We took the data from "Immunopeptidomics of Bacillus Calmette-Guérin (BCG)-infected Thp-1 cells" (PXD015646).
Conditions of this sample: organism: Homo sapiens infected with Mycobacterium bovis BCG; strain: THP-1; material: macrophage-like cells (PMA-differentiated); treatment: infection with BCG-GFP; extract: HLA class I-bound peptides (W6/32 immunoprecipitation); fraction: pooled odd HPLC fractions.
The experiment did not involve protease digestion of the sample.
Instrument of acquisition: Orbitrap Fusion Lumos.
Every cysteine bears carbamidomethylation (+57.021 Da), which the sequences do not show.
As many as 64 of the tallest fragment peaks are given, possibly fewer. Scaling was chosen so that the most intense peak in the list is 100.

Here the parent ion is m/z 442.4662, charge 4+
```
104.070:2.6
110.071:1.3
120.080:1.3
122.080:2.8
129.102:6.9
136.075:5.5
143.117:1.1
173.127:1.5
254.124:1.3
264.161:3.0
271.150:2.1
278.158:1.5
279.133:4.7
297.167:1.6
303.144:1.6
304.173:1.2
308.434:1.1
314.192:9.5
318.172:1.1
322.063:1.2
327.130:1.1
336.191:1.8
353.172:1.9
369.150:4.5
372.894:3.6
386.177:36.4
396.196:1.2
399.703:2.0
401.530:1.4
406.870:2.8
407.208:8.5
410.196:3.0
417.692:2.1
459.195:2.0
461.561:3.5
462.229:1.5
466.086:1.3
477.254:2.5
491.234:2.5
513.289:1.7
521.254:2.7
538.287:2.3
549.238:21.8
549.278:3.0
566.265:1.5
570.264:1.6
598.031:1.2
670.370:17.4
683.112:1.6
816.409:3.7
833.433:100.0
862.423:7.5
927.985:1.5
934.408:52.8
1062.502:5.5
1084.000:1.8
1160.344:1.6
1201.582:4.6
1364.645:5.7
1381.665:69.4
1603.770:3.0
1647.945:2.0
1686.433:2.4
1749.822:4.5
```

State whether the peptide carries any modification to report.
None to report.

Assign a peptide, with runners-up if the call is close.
RNDYRNDQRNRPY
ID confidence: 99%
Next best: nothing close

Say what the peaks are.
{"y2": 279.13, "y4": 549.28, "y6": 833.43, "y8": 1062.50, "y10": 1381.67, "b2": 271.15, "b3": 386.18, "b4": 549.24, "b5++": 353.17, "b6++": 410.20, "b7": 934.41, "y6-NH3": 816.41, "y9-NH3": 1201.58, "y10-NH3": 1364.65, "b2-NH3": 254.12, "b3-NH3": 369.15, "b7-NH3++": 459.20, "imm(Y)": 136.08}